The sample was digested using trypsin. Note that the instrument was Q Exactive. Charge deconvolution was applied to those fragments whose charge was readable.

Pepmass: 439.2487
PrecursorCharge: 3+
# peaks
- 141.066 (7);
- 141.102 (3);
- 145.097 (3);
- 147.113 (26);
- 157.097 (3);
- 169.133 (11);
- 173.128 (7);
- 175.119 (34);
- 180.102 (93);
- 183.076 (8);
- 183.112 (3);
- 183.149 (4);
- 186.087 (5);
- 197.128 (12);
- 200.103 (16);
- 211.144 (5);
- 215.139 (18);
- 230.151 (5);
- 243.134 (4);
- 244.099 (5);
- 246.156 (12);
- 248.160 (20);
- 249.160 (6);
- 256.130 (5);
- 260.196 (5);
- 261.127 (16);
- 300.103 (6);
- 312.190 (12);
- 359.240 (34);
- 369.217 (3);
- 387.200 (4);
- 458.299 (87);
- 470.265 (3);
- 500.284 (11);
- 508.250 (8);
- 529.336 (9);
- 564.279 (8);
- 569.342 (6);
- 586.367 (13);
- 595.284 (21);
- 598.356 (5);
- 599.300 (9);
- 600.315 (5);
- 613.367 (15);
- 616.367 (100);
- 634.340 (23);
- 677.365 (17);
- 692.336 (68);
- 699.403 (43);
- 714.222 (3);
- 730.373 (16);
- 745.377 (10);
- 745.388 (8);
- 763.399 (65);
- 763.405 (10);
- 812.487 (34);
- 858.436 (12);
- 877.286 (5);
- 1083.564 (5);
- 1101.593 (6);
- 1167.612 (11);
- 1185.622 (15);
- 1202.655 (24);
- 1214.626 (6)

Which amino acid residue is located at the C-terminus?
R, that is, arginine.

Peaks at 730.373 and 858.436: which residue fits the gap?
Difference 128.063, in line with glutamine (Q) (residue mass 128.059).

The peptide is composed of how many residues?
A total of 11 residues.

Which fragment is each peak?
175.119 = y1 +R; 246.156 = y2 +A; 359.240 = y3 +L; 586.367 = y5 +QV; 1101.593 = y9; 1202.655 = y10 +T; 215.139 = b2 +LT; 500.284 = b4 +RE; 730.373 = b6 +TE; 858.436 = b7 +Q; 569.342 = y5-NH3; 1185.622 = y10-NH3; 197.128 = b2-H2O

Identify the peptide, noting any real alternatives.
1) LTRETEQVLAR (confidence 0.99)